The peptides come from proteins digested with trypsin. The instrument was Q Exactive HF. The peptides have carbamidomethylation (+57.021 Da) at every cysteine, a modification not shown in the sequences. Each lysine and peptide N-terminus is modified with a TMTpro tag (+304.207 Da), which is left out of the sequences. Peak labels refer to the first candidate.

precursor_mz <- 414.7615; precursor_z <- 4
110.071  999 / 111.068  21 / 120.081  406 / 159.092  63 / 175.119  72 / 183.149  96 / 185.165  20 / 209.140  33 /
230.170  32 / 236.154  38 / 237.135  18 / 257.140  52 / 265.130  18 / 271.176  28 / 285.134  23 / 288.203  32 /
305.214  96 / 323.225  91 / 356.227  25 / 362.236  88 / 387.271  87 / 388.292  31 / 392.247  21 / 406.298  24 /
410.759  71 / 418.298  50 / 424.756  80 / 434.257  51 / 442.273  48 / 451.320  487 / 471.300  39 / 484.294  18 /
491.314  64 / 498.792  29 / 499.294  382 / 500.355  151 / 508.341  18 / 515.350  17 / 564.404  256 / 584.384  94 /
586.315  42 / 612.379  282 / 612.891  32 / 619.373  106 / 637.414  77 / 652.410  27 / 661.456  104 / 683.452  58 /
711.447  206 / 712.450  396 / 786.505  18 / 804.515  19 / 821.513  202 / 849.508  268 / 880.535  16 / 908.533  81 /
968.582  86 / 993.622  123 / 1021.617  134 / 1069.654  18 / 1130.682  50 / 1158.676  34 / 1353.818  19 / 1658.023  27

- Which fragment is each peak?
    451.320 y1 +K
  564.404 y2 +L
  661.456 y3 +P
  362.236 b1 +G
  499.294 b2 +H
  612.379 b3 +L
  711.447 b4 +V
  356.227 b4(2+)
  424.756 b5(2+) +H
  471.300 a2
  584.384 a3
  683.452 a4
  209.140 internal-VH-CO
  237.135 internal-VH
  257.140 internal-HF-CO
  285.134 internal-HF
  110.071 imm. H
  120.081 imm. F
  305.214 intact tag

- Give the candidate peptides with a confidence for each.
  GHLVHFPLK, secure

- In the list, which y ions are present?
  y1, y2 and y3.

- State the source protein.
  Phospholipase D2 (Pld2, P70498), residues 901 to 909.

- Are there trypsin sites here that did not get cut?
  It has none.

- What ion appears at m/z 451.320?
  The peak at m/z 451.320 belongs to y1, i.e. the last residue (K), charge 1+.